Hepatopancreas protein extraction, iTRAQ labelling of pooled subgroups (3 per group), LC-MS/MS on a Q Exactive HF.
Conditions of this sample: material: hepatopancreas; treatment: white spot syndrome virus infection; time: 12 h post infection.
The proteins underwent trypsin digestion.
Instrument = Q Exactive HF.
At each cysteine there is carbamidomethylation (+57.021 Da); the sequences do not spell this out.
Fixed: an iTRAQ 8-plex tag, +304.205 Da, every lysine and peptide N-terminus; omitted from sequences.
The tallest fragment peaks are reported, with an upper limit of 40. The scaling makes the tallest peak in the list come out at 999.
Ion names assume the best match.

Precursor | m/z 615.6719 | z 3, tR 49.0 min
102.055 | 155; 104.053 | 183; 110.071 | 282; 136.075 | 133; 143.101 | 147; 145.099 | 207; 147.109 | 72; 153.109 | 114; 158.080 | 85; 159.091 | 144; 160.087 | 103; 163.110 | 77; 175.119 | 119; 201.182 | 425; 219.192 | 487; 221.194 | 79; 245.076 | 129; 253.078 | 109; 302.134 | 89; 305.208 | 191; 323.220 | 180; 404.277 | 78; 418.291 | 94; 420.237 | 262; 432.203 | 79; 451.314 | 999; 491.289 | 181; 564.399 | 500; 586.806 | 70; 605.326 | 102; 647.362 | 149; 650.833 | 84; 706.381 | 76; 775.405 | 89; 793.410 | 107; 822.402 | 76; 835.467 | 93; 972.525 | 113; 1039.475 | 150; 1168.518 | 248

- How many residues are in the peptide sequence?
  Residues: 10.

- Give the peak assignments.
  E immonium = 102.055, M immonium = 104.053, W immonium = 159.091, y1 = 451.314, b1 = 491.289, y2 = 564.399, b2 = 605.326, b3 = 706.381, b4-18 = 775.405, b4 = 793.410, b6 = 1039.475, b7 = 1168.518

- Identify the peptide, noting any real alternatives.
  #1 WNTSMDELLK [0.99]

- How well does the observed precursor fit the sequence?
  The deviation from the calculated m/z of 615.6727 is -1.3 ppm.

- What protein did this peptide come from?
  non-specific serine/threonine protein kinase (C7M84_020209, A0A3R7LXP0), residues 88 to 97.

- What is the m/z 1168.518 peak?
  The peak at m/z 1168.518 is assigned to b7, which represents the first 7 residues (WNTSMDE), charge 1+.